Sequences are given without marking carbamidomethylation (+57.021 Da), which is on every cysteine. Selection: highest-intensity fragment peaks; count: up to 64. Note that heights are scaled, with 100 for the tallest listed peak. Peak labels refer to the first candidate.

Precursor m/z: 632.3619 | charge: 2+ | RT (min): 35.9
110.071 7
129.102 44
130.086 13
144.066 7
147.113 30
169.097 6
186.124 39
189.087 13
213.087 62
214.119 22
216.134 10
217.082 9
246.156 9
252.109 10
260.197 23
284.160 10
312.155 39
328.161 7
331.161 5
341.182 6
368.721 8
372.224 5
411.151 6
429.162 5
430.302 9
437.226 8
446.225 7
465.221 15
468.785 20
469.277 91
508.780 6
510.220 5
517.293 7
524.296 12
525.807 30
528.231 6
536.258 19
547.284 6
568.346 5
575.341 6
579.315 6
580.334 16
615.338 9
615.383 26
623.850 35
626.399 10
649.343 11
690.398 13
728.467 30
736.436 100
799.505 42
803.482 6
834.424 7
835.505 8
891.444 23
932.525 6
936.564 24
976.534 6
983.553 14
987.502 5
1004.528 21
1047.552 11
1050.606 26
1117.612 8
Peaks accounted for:
147.113	y1
260.197	y2
430.302	y4
615.383	y6
728.467	y7
799.505	y8
936.564	y9
468.785	y9²⁺
1050.606	y10
525.807	y10²⁺
575.341	y11²⁺
214.119	b2
328.161	b3
465.221	b4
536.258	b5
649.343	b6
834.424	b8
891.444	b9
446.225	b9²⁺
1004.528	b10
1117.612	b11
129.102	y1-H2O
130.086	y1-NH3
517.293	y10-NH3²⁺
987.502	b10-NH3
186.124	a2
437.226	a4
976.534	a10
623.850	precursor-NH3²⁺
252.109	int. NH
110.071	H immonium
Sequence: NVNHAIGQGLLK
How sure: toss-up
Other candidates: NVNHALGQGLLK, toss-up
Leucine and isoleucine cannot be told apart here.
Looks chimeric with: DTPDVPAVPPQK/2 at m/z 632.33, with b2 217.082, y3 372.224, b4 429.162, y4 469.277, b5 528.231, y5 568.346, y7 736.436, y8 835.505

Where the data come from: Species listed for the study: Sulfurospirillum multivorans and Sulfurospirillum cavolei NBRC 109482. Conditions of this sample: material: cells; extract: crude extract, short SDS gel cleanup. The protein sample was treated with trypsin for digestion. The peptide ions were fragmented by HCD; the mass spectrometer was Orbitrap Fusion.